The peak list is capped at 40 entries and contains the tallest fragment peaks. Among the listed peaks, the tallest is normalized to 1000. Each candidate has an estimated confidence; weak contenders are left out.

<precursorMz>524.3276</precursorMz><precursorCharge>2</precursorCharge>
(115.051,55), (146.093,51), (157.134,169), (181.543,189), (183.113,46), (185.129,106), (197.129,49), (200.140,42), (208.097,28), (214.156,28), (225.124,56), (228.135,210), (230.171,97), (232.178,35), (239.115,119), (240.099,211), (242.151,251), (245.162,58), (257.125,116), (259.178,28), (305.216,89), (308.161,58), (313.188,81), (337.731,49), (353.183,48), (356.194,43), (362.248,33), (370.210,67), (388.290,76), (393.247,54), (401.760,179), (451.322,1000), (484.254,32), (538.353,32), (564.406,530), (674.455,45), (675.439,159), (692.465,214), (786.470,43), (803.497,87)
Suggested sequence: GLANQLK(+304.21) - 90%
Monoisotopic mass: 1046.6409 Da
Precursor mass error: -0.2 ppm
Explained intensity: 55%
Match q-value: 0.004
Protein match: Stalled ribosome sensor GCN1 (Gcn1, E9PVA8)
Position in protein: 302-308
Protein's organism: Mus musculus
Measured neutral mass: 1046.641 Da
Annotation:
mz,ion
157.134,internal LA-CO
185.129,internal LA
214.156,a3
242.151,b3
305.216,tag ion
356.194,b4
451.322,y1
484.254,b5
564.406,y2
674.455,y3-H2O
675.439,y3-NH3
692.465,y3

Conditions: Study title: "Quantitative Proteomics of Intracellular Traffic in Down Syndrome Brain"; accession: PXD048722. Origin (species): Mus musculus. Recorded for this sample: strain: Ts65Dn x B6C3F1 offspring; material: cerebral cortex synaptic fraction; extract: Triton-insoluble synaptic fraction. Cleavage enzyme: trypsin. The instrument used was Orbitrap Fusion.